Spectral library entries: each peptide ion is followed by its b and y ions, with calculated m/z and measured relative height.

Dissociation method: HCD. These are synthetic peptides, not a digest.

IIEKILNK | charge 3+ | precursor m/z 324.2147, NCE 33
147.113 44 y1
227.175 22 b2
261.156 100 y2
308.213 5 y5^2
356.218 4 b3
372.734 2 y6^2
374.240 84 y3
429.276 2 y7^2
484.313 25 b4
487.324 52 y4
597.397 6 b5
615.419 35 y5
744.461 25 y6

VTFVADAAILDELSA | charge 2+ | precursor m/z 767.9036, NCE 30
177.087 100 y2
201.123 47 b2
290.171 13 y3
348.192 35 b3
419.214 7 y4
447.260 18 b4
518.297 9 b5
633.324 9 b6
647.325 11 y6
704.361 25 b7
775.398 89 b8
888.483 69 b9
1001.567 22 b10
1116.594 9 b11
1245.636 14 b12

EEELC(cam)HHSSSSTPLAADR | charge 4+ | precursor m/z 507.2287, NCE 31
175.119 19 y1
216.614 2 y4^2
259.092 3 b2
290.146 6 y2
321.682 23 y6^2
361.183 27 y3
388.135 3 b3
432.220 100 y4
468.187 1 b7^2
511.703 2 b8^2
545.304 29 y5
598.735 8 b10^2
642.251 5 b11^2
642.357 18 y6
661.250 3 b5
692.775 14 b12^2
935.368 1 b7

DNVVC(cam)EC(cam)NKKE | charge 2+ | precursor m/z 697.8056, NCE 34
148.060 3 y1
230.077 100 b2
276.155 14 y2
329.146 56 b3
404.250 5 y3
428.214 8 b4
484.202 8 y7^2
518.293 4 y4
533.736 14 y8^2
583.271 10 y9^2
588.245 2 b5
640.292 8 y10^2
678.324 9 y5
807.367 10 y6
967.397 44 y7
1066.466 35 y8
1165.534 3 y9

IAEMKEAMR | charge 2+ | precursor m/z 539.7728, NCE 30
175.119 16 y1
185.128 42 b2
306.159 5 y2
314.171 31 b3
317.671 7 y5^2
377.197 15 y3
383.191 27 y6^2
445.212 2 b4
447.712 24 y7^2
483.231 100 y8^2
506.239 38 y4
634.334 42 y5
765.375 47 y6
773.386 2 b7
894.417 61 y7
904.427 2 b8
965.454 28 y8

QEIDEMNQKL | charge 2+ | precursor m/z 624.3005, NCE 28
132.102 6 y1
258.108 37 b2
260.197 40 y2
371.193 17 b3
388.255 15 y3
495.750 11 y8^2
502.298 37 y4
558.753 9 b9^2
633.339 45 y5
762.381 30 y6
877.408 100 y7
990.492 64 y8
1119.535 12 y9

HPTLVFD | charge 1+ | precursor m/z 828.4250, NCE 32
235.119 100 b2
281.113 9 y2
336.167 4 b3
380.182 2 y3
449.251 7 b4
548.319 9 b5
691.366 5 y6
695.388 4 b6

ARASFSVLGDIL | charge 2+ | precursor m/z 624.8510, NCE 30
132.102 6 y1
228.146 1 b2
245.186 15 y2
360.195 6 b7^2
386.215 2 b4
416.737 8 b8^2
417.234 3 y4
445.248 3 b9^2
502.762 4 b10^2
530.318 2 y5
533.283 3 b5
559.304 1 b11^2
620.315 7 b6
719.383 54 b7
832.468 18 b8
889.489 8 b9
1004.516 100 b10
1117.600 6 b11